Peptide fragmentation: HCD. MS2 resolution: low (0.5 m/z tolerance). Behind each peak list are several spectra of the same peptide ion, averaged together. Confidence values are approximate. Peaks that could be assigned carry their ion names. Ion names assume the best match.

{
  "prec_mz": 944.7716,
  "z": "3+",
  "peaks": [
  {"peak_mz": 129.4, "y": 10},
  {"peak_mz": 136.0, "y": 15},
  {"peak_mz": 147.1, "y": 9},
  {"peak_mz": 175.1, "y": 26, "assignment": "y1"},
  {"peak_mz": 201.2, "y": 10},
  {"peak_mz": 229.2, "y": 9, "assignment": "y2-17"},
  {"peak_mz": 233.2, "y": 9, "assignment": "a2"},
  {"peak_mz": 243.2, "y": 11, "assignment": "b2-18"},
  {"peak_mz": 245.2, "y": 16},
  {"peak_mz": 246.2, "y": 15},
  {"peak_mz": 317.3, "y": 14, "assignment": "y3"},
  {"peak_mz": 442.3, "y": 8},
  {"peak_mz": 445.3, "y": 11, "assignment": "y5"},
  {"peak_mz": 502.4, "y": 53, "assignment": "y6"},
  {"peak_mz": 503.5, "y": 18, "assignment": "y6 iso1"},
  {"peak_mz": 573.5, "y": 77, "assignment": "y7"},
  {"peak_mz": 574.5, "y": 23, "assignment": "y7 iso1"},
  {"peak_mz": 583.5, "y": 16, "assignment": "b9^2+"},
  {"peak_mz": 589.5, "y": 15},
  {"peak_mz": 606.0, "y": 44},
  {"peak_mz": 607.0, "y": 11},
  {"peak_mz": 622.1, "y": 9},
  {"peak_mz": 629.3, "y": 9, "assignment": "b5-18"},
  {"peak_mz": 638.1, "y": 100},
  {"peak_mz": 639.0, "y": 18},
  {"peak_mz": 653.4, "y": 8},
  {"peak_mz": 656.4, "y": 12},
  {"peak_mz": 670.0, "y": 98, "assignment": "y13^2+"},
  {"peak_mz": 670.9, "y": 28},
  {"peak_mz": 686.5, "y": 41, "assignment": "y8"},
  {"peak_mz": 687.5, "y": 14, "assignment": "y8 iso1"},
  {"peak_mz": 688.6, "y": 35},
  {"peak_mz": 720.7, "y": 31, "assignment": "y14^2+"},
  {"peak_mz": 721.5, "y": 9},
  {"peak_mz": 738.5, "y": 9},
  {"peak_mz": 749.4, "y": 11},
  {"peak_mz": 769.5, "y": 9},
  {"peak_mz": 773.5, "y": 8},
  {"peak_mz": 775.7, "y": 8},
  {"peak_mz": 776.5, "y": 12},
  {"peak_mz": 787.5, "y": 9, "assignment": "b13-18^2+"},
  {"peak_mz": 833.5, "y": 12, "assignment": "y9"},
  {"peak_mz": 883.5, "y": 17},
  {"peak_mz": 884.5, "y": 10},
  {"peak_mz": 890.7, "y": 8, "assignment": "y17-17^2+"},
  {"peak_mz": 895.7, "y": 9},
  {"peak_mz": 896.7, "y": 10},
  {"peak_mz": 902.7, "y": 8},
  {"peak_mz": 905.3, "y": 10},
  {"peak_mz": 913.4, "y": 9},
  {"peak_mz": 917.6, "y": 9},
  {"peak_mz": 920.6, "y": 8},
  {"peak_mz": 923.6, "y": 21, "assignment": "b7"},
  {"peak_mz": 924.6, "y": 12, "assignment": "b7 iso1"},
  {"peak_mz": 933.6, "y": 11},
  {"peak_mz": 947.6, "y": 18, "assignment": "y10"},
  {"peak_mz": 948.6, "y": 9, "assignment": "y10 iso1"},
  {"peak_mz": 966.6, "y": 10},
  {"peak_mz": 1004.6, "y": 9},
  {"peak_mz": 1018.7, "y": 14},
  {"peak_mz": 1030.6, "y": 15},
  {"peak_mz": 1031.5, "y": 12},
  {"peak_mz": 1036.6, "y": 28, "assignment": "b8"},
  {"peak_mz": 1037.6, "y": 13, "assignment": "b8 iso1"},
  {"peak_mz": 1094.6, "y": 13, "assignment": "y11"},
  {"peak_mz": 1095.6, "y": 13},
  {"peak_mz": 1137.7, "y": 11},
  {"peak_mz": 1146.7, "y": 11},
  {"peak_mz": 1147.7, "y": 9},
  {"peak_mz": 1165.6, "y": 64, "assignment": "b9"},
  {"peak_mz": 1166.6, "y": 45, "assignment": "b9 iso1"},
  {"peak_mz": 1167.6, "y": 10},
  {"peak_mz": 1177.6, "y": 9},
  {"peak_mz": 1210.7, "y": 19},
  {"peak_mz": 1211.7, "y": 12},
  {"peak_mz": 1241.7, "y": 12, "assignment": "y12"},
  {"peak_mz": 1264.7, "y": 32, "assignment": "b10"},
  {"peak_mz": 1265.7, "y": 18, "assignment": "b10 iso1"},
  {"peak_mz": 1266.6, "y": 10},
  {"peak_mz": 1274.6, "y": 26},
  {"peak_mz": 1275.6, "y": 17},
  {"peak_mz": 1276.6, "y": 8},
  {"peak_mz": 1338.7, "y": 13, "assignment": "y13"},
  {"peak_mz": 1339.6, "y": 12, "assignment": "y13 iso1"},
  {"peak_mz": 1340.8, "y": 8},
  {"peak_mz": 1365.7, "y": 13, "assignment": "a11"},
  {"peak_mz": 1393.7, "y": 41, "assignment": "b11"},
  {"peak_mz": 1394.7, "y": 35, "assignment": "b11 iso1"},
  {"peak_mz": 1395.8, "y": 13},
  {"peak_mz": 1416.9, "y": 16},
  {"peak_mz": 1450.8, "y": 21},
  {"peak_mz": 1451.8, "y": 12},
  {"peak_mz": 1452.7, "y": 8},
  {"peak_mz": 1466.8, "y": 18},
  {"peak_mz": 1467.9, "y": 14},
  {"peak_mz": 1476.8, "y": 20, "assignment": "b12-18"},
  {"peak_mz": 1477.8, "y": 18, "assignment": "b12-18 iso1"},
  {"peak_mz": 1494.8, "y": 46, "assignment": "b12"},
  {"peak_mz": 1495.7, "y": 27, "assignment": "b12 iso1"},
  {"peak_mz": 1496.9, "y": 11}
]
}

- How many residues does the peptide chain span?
  The peptide has 25 residues.

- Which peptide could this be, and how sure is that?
  FLDDREFLEVETPM[Oxidation]M[Oxidation]NM[Oxidation]IAGGAAAR
Posterior probability: 99%
Runners-up: none found

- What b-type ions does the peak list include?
  b7, b8, b9, b10, b11 and b12.

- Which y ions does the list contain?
  y1, y3, y5, y6, y7, y8, y9, y10, y11, y12, y13 and y14.

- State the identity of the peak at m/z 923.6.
  The annotation at m/z 923.6 is b7, which stands for the first 7 residues (FLDDREF), charge 1+.